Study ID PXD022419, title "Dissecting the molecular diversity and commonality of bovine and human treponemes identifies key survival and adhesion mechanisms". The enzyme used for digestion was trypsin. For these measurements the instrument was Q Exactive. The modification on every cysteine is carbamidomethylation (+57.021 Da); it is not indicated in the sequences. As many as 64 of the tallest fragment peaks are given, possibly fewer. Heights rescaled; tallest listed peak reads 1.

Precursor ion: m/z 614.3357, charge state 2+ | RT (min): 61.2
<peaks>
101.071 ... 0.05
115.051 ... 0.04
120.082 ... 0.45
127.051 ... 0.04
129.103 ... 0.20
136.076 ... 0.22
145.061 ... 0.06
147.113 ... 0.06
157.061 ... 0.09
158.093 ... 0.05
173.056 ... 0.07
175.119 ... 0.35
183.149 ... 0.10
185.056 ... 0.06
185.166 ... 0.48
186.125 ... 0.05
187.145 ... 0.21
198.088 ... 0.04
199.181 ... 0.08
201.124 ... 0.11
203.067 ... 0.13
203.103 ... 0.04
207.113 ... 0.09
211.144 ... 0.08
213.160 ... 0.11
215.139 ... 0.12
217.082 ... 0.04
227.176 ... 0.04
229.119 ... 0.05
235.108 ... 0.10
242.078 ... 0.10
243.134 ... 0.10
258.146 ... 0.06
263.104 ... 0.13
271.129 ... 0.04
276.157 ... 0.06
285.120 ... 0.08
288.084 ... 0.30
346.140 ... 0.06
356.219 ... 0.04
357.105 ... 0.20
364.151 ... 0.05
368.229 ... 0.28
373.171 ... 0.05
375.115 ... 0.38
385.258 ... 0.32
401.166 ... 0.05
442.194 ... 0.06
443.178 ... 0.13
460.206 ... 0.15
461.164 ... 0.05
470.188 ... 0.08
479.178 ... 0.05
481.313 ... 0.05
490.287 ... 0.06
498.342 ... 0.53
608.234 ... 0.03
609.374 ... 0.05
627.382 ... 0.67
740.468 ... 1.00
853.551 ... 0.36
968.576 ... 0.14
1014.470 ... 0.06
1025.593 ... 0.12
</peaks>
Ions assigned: 175.119 -> y1, 385.258 -> y3, 498.342 -> y4, 627.382 -> y5, 740.468 -> y6, 853.551 -> y7, 968.576 -> y8, 1025.593 -> y9, 203.067 -> b2, 375.115 -> b4, 158.093 -> y1-NH3, 368.229 -> y3-NH3, 481.313 -> y4-NH3, 609.374 -> y5-H2O, 185.056 -> b2-H2O, 242.078 -> b3-H2O, 357.105 -> b4-H2O, 470.188 -> b5-H2O, 145.061 -> N(+0.98)G-CO internal, 173.056 -> N(+0.98)G internal, 183.149 -> LP-CO internal, 199.181 -> II-CO internal, 201.124 -> DI-CO internal, 211.144 -> LP internal, 215.139 -> IE-CO internal, 227.176 -> II internal, 229.119 -> DI internal, 243.134 -> IE internal, 288.084 -> N(+0.98)GD internal, 356.219 -> IIE internal, 401.166 -> N(+0.98)GDI internal
Sequence: SN(+0.98)GDIIELPIR (confidence 98%)
Modified residues: deamidation on N2 | Cleavages seen: 8 of 10 | Measured neutral mass: 1226.657 Da | Stretches of unproven order: S1-N2, P9-I10